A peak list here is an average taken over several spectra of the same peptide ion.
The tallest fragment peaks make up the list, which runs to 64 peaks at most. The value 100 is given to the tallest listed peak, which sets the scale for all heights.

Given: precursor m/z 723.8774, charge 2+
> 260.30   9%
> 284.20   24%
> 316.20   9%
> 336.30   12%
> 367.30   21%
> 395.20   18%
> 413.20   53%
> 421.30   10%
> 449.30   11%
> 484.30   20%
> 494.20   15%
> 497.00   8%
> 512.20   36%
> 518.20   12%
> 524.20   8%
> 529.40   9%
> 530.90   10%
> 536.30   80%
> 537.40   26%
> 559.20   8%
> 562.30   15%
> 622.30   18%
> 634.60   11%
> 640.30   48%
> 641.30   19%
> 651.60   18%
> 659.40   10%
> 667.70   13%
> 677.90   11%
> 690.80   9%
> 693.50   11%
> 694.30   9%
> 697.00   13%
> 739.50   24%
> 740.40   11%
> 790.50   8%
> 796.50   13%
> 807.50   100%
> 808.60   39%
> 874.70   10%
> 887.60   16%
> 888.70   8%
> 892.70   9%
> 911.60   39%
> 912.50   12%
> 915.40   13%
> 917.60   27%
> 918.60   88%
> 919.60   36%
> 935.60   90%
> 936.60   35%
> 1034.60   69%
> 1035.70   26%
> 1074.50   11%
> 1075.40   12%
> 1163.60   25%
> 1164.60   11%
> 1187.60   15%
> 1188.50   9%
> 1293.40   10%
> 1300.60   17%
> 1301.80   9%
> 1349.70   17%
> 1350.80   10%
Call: PGEEVQVGDYLLK
Confidence: 0.99
Molecular formula: C65H103N15O22; Share of listed intensity explained: 70%; Protein's organism: Escherichia coli; Order taken from the database: G2-E3
Explained peaks:
ion	m/z
y2	260.30
y4	536.30
y5	651.60
y7	807.50
y8	935.60
y9	1034.60
y10	1163.60
y12	1349.70
b3	284.20
b4	413.20
b5	512.20
b6	640.30
b7	739.50
b8	796.50
b9	911.60
b10	1074.50
b11	1187.60
b12	1300.60
y7-NH3	790.50
y8-H2O	917.60
b4-H2O	395.20
b5-H2O	494.20
b6-H2O	622.30
a5	484.30
y4 isotope	537.40
b6 isotope	641.30
b7 isotope	740.40
y7 isotope	808.60
b9 isotope	912.50
y8 isotope	936.60
y9 isotope	1035.70
y10 isotope	1164.60
b11 isotope	1188.50
y12 isotope	1350.80

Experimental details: The sample material stems from Escherichia coli. Fragmentation method: CID. Fragment tolerance: 0.5 m/z.